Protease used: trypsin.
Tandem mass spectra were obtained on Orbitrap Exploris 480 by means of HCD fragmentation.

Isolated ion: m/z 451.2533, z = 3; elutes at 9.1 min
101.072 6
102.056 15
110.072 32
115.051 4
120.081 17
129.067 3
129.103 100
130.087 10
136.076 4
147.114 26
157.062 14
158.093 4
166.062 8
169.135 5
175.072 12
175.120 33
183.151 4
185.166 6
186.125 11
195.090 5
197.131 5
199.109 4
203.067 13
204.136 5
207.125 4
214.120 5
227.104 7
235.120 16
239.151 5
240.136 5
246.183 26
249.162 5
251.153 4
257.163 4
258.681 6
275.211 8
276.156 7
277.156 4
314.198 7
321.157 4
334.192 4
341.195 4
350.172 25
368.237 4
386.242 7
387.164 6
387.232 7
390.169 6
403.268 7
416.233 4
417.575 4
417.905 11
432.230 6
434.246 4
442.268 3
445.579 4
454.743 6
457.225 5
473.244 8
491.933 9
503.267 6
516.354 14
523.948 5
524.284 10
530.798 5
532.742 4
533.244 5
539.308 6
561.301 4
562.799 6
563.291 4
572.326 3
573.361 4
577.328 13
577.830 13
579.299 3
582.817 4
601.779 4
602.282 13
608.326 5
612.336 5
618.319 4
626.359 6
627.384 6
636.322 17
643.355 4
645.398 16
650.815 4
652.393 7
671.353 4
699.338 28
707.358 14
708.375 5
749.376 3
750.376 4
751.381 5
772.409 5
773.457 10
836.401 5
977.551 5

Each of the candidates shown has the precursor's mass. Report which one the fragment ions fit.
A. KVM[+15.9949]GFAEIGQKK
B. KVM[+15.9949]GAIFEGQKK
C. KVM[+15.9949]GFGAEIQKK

Best fit: C

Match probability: 0.99
Peak labels: imm Q at 101.072, imm E at 102.056, imm F at 120.081, y1-H2O+ at 129.103, y1-NH3+ at 130.087, y1+ at 147.114, y4++ at 258.681, y2+ at 275.211, y5-H2O++ at 314.198, y3-NH3+ at 386.242, y7++ at 387.232, y3+ at 403.268, b4+ at 432.230, precursor-NH3+++ at 445.579, y4+ at 516.354, y10-CH4SO++ at 530.798, y10++ at 562.799, b6-CH4SO+ at 572.326, b5+ at 579.299, a6+ at 608.326, y11++ at 612.336, y5-H2O+ at 627.384, b6+ at 636.322, y5+ at 645.398, b7+ at 707.358, b8-CH4SO+ at 772.409, y7+ at 773.457, b8+ at 836.401, y9+ at 977.551